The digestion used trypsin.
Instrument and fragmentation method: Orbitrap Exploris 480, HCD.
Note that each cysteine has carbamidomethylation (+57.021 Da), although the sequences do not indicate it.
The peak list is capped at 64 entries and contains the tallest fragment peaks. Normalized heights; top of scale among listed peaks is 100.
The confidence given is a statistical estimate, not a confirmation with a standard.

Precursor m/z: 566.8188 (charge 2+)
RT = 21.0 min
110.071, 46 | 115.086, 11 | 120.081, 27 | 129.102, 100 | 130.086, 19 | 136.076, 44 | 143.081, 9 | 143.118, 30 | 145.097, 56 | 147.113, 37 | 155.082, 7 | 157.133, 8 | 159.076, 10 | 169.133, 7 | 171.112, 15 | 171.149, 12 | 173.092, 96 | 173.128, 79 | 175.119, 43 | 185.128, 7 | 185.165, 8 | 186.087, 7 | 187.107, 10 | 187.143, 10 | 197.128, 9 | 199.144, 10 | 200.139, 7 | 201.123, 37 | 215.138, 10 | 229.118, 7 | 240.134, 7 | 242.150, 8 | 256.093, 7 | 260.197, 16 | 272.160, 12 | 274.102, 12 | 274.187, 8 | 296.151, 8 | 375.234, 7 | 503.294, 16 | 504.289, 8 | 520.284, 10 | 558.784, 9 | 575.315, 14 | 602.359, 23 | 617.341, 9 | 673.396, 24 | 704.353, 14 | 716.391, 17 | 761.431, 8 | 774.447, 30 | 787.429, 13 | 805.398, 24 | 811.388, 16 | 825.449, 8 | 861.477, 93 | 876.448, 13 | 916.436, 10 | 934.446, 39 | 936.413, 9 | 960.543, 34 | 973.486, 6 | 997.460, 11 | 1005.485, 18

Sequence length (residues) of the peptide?
11 residues long.

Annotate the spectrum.
175.119 [y1] | 375.234 [y3] | 503.294 [y4] | 602.359 [y5] | 673.396 [y6] | 774.447 [y7] | 861.477 [y8] | 960.543 [y9] | 173.092 [b2] | 272.160 [b3] | 155.082 [b2-H2O] | 145.097 [a2]

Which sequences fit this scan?
TAVSTAVQISR (firm, 99%)